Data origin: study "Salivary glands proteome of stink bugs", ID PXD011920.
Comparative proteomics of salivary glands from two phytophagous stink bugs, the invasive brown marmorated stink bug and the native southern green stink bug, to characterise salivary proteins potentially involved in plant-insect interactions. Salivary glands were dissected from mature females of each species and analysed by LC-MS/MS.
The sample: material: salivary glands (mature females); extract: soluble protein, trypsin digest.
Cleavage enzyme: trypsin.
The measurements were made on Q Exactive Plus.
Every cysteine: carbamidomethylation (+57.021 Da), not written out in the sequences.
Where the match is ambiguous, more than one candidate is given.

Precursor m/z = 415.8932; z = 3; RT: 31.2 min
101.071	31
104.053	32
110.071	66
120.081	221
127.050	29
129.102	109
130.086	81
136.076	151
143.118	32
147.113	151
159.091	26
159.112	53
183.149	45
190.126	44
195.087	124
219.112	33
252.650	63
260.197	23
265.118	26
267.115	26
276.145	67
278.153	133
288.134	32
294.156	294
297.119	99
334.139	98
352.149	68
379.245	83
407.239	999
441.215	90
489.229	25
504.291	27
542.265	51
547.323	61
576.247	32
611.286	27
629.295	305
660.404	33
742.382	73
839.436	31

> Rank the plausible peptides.
HGVIPLSTYMK
P(correct): 0.99

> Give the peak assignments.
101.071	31 n/a
104.053	32 immonium M
110.071	66 immonium H
120.081	221 n/a
127.050	29 n/a
129.102	109 y1-H2O
130.086	81 y1-NH3
136.076	151 immonium Y
143.118	32 n/a
147.113	151 y1
159.091	26 n/a
159.112	53 n/a
183.149	45 n/a
190.126	44 n/a
195.087	124 b2
219.112	33 n/a
252.650	63 b5++
260.197	23 n/a
265.118	26 internal TY
267.115	26 n/a
276.145	67 b3-H2O
278.153	133 y2
288.134	32 n/a
294.156	294 b3
297.119	99 n/a
334.139	98 internal STY-H2O
352.149	68 internal STY
379.245	83 a4
407.239	999 b4
441.215	90 y3
489.229	25 n/a
504.291	27 b5
542.265	51 y4
547.323	61 n/a
576.247	32 n/a
611.286	27 y5-H2O
629.295	305 y5
660.404	33 n/a
742.382	73 y6
839.436	31 y7

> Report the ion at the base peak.
m/z 407.239 corresponds to b4, i.e. the first 4 residues (HGVI), charge 1+.

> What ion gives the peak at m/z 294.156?
m/z 294.156 is identified as b3, representing the first 3 residues (HGV), charge 1+.

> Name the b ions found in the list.
b2, b3, b4 and b5.

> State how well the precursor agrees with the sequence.
Since the calculated m/z is 415.8935, the error works out to -0.8 ppm.